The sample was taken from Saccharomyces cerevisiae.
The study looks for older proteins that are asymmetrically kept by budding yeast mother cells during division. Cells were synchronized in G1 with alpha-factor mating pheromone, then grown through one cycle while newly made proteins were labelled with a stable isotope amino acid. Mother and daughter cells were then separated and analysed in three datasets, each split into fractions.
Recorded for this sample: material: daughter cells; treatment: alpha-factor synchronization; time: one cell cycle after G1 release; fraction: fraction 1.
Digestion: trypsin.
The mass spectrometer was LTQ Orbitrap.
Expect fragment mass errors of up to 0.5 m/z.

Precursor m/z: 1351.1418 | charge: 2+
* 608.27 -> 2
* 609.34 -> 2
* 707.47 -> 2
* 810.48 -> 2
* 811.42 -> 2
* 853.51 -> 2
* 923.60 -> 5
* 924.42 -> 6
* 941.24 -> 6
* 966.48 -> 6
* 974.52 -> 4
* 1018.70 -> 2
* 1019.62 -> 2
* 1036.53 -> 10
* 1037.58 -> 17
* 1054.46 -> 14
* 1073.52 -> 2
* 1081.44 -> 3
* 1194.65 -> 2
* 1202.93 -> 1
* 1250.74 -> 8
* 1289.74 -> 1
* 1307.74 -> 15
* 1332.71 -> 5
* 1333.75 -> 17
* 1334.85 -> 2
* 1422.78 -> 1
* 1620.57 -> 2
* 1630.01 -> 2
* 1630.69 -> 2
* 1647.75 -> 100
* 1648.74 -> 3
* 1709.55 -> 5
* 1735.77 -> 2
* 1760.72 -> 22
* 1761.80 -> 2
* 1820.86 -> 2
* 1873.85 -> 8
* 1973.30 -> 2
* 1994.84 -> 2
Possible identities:
1. NSPAEDDVIIPQDILDC(+57.02)VVTNSMR, 99%
Molecular formula: C112H185N31O42S2 | Explained intensity: 80% | Backbone bonds with an ion: 10 of 23 | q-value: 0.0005 | Protein match: Nucleoporin NUP85 (NUP85, P46673) | Location: 598-621 | Precursor neutral mass: 2700.269 Da | Order not fixed by the main ion series: N1-S2, P3-V8, P11-D13, C17-V18, T20-R24
Identified fragments:
* 608.27 -> 2 [y5]
* 609.34 -> 2 [?]
* 707.47 -> 2 [y6]
* 810.48 -> 2 [b8-H2O]
* 811.42 -> 2 [?]
* 853.51 -> 2 [?]
* 923.60 -> 5 [b9-H2O]
* 924.42 -> 6 [b9-NH3]
* 941.24 -> 6 [b9]
* 966.48 -> 6 [y8]
* 974.52 -> 4 [?]
* 1018.70 -> 2 [?]
* 1019.62 -> 2 [?]
* 1036.53 -> 10 [b10-H2O]
* 1037.58 -> 17 [b10-NH3]
* 1054.46 -> 14 [b10]
* 1073.52 -> 2 [?]
* 1081.44 -> 3 [y9]
* 1194.65 -> 2 [y10]
* 1202.93 -> 1 [?]
* 1250.74 -> 8 [y22++]
* 1289.74 -> 1 [?]
* 1307.74 -> 15 [y11]
* 1332.71 -> 5 [?]
* 1333.75 -> 17 [?]
* 1334.85 -> 2 [?]
* 1422.78 -> 1 [?]
* 1620.57 -> 2 [?]
* 1630.01 -> 2 [?]
* 1630.69 -> 2 [?]
* 1647.75 -> 100 [y14]
* 1648.74 -> 3 [y14 iso1]
* 1709.55 -> 5 [?]
* 1735.77 -> 2 [b16]
* 1760.72 -> 22 [y15]
* 1761.80 -> 2 [y15 iso1]
* 1820.86 -> 2 [?]
* 1873.85 -> 8 [y16]
* 1973.30 -> 2 [?]
* 1994.84 -> 2 [b18]